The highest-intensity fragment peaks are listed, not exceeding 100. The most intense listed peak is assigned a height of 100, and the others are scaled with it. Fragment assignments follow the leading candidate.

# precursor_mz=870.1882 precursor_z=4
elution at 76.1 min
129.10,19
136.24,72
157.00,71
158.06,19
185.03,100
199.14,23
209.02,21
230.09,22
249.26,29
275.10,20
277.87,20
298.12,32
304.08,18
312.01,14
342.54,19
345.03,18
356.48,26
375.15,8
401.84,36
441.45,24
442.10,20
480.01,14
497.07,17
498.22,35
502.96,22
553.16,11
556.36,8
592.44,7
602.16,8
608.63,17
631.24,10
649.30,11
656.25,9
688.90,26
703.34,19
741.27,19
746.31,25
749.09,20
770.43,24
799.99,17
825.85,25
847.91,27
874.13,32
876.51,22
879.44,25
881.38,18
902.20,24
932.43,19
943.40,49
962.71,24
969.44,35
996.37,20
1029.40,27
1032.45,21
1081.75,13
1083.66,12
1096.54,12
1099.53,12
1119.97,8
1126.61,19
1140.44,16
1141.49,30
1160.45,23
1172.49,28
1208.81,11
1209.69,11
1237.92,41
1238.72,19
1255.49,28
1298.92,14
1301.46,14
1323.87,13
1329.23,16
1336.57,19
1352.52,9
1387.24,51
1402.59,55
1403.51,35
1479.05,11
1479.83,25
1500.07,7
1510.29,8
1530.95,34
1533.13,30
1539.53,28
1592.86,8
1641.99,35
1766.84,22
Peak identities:
b2+: 185.03
immonium Y: 136.24
a2+ or y1-H2O+: 157.00
y12+: 1402.59
y12+ isotope: 1403.51
y4+: 498.22
b3+: 298.12
y11+: 1255.49
y13+: 1539.53
y17++ or b17-H2O++: 1029.40
y6+: 746.31
y13++: 770.43
y8+: 996.37
y10+: 1140.44
y2+: 312.01
b5-H2O+: 556.36
b26-H2O++: 1510.29
y25-H2O++: 1500.07
Sequences that fit:
* AILYLNTGYQRQLLYKHFDGSYSTFGEHR [99%]
Mods: none
Formula: C160H233N43O45
Bond coverage: 10 of 28
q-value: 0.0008
Protein: Alpha-2-macroglobulin (A2M, Q7SIH1)
Organism: Bos taurus
Precursor neutral mass: 3476.724 Da

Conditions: Taxon: Danio rerio. For digestion, trypsin was used. Instrument: LTQ Orbitrap, HCD. Fragment tolerance: 0.5 m/z.